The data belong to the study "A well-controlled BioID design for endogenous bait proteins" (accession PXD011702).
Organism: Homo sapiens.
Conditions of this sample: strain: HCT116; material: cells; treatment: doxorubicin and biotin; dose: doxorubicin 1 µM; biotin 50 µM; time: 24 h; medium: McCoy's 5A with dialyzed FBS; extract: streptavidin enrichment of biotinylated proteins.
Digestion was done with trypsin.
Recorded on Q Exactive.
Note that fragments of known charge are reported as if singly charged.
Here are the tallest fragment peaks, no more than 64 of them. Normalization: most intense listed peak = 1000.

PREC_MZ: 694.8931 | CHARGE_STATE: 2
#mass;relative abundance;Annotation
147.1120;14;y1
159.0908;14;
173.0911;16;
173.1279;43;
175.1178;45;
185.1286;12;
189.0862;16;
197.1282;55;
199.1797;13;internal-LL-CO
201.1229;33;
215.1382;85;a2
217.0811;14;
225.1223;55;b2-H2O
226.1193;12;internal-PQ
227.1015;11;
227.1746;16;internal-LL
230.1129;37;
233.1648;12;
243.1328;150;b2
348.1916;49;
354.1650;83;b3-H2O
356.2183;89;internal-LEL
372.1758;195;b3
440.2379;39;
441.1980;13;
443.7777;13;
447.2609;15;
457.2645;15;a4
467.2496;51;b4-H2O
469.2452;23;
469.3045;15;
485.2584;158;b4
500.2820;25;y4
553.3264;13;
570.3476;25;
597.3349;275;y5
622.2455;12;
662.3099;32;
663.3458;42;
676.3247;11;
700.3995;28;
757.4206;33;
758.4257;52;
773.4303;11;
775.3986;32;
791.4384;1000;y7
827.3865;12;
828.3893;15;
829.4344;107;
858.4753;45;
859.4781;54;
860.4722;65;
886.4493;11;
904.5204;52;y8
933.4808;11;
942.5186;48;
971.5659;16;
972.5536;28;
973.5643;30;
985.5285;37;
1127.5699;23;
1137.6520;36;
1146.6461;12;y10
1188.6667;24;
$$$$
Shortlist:
* ELELLPPPPQQK, probability 99%
Mods: none; Formula: C64H105N15O19; Calculated monoisotopic mass: 1387.7711 Da; Precursor mass error: +0.4 ppm; Backbone bonds with an ion: 7 of 11; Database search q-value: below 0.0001; Source protein: Crooked neck-like protein 1 (CRNKL1, Q9BZJ0); Taxon: Homo sapiens; Precursor neutral mass: 1387.772 Da